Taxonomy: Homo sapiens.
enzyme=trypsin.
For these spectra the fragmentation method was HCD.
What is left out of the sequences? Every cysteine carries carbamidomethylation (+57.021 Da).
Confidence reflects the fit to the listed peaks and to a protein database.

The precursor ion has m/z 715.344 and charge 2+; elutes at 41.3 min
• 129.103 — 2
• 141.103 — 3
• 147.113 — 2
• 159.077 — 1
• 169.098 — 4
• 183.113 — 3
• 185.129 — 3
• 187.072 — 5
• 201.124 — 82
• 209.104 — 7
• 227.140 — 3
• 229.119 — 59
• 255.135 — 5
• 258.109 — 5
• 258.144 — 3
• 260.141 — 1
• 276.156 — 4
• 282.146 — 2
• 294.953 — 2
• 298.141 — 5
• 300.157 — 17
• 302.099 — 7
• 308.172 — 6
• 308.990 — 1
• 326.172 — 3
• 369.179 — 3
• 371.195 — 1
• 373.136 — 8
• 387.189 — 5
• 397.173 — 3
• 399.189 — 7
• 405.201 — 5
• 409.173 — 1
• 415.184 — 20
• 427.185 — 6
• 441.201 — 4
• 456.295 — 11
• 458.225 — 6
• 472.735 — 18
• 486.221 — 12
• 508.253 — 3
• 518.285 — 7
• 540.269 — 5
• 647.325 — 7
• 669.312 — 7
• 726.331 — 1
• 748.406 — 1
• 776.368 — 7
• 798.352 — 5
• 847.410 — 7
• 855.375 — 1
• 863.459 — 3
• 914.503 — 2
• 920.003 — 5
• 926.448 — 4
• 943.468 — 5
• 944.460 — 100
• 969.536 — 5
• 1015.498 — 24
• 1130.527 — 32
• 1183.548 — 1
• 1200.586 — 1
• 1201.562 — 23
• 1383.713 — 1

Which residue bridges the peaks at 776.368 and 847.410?
Observed difference: 71.042. Matching residue: alanine (A). Residue mass: 71.037.

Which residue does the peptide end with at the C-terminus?
K, that is, lysine.

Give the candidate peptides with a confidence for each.
DLADAPAEELQ(deam)EK
Reliability: 99%

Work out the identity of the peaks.
y1 147.113; y2 276.156; y3 405.201; y4 518.285; y5 647.325; y6 776.368; y7 847.410; y8 944.460; y8++ 472.735; y9 1015.498; y9++ 508.253; y10 1130.527; y11 1201.562; b2 229.119; b3 300.157; b4 415.184; b5 486.221; y1-H2O 129.103; y2-H2O 258.144; y3-H2O 387.189; y8-H2O 926.448; y11-H2O 1183.548; b3-H2O 282.146; b4-H2O 397.173; a2 201.124; a5 458.225; int AP-CO 141.103; int AD-CO 159.077; int AP 169.098; int LA 185.129; int AD 187.072; int ADA 258.109; int PAE 298.141; int APAE 369.179; int LADA 371.195; int PAEE 427.185; int PAEEL 540.269; int PAEELQ(deam) 669.312

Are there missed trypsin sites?
No, none.

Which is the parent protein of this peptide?
Protein cramped-like (CRAMP1, Q96RY5), residues 631 to 643.

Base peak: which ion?
What appears at m/z 944.460 is y8, namely the last 8 residues (PAEELQEK), charge 1+.